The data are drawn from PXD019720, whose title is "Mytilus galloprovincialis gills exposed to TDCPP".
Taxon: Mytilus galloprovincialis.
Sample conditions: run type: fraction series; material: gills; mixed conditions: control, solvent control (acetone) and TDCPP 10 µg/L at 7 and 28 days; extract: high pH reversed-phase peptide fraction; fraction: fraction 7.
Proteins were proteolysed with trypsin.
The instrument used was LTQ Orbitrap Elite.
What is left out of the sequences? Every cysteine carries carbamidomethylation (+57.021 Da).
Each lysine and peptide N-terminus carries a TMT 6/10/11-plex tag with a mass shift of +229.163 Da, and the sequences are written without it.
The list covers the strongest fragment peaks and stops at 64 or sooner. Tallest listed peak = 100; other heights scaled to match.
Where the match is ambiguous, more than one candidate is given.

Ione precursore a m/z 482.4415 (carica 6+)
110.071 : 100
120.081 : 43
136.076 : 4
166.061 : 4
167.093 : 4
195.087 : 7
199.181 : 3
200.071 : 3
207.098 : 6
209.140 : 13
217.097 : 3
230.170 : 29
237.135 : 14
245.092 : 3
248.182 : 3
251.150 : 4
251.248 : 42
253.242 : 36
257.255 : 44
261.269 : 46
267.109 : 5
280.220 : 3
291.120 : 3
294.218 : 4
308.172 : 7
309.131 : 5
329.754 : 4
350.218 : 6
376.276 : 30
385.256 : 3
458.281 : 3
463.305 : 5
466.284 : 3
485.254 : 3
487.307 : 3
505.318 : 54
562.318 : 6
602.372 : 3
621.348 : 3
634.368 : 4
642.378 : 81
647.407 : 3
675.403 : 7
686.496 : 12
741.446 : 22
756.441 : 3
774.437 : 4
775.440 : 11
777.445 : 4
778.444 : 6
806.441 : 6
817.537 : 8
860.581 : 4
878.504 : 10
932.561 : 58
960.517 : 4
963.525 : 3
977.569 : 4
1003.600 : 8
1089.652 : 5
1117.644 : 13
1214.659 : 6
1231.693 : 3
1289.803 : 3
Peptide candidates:
* KVMDANNFNGHLLVHVHEK [near certain, 99%]
Precursor error: +0.1 ppm | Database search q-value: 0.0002 | Neutral mass: 2888.605 Da | Residues the ladder does not order: N9-H11
Peaks accounted for:
| m/z | ion |
|---|---|
| 110.07 | imm H |
| 120.08 | imm F |
| 167.09 | int GH-28 |
| 195.09 | int GH |
| 209.14 | int VH-28 |
| 230.17 | whole tag |
| 237.14 | int VH |
| 251.15 | int HL |
| 267.11 | int HE |
| 294.22 | b1^2 |
| 308.17 | int GHL |
| 309.13 | int NGH |
| 350.22 | int LVH |
| 376.28 | y1 |
| 463.31 | int HLLV |
| 487.31 | y2-18 |
| 505.32 | y2 |
| 602.37 | y8^2 |
| 642.38 | y3 |
| 686.50 | b2 |
| 741.45 | y4 |
| 756.44 | y11^2 |
| 817.54 | b3 |
| 878.50 | y5 |
| 932.56 | b4 |
| 977.57 | y6 |
| 1003.60 | b5 |
| 1089.65 | a6 |
| 1117.64 | b6 |
| 1214.66 | b7-17 |
| 1231.69 | b7 |